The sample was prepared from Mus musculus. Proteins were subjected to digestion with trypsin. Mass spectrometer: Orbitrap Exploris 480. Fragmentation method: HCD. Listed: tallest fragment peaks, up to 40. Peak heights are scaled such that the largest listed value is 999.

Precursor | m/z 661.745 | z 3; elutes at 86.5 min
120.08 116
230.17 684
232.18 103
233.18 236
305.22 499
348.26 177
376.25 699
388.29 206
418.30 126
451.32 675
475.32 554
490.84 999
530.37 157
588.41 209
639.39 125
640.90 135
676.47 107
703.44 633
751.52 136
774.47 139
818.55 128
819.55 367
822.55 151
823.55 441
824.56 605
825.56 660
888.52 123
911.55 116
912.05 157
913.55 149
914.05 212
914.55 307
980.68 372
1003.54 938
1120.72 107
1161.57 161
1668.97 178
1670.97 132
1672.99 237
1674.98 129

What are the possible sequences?
(tmtpro)-AVLDANDPK(tmtpro)K(tmtpro) [99%]

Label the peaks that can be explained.
305.22 [cleaved tag], 348.26 [a1], 376.25 [b1], 451.32 [y1], 475.32 [b2], 490.84 [y3²⁺], 530.37 [int. PK(tmtpro)], 588.41 [b3], 640.90 [y6²⁺], 703.44 [b4], 774.47 [b5], 888.52 [b6], 980.68 [y3], 1003.54 [b7]

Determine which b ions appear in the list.
b1, b2, b3, b4, b5, b6 and b7.

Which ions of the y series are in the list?
y1, y3 and y6.

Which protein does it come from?
Sterol-4-alpha-carboxylate 3-dehydrogenase, decarboxylating (Nsdhl, Q9R1J0), residues 171 to 180.

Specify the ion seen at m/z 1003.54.
m/z 1003.54 is identified as b7, representing the first 7 residues (AVLDAND), charge 1+.